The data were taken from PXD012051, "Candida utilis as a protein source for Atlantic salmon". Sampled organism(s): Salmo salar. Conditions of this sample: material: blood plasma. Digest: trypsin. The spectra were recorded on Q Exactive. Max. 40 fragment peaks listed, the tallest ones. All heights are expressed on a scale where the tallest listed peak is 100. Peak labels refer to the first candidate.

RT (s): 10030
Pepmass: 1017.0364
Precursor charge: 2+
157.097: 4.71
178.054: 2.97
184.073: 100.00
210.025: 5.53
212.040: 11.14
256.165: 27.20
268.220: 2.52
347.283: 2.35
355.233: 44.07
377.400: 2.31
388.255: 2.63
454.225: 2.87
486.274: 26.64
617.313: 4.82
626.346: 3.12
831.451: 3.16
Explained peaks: 157.097 [b1], 256.165 [b2], 355.233 [b3], 388.255 [y3], 486.274 [b4], 617.313 [b5], 831.451 [b7]
Match: (carb)-IVVMMITLENEVTELQK, probability 40%
Neutral mass: 2032.058 Da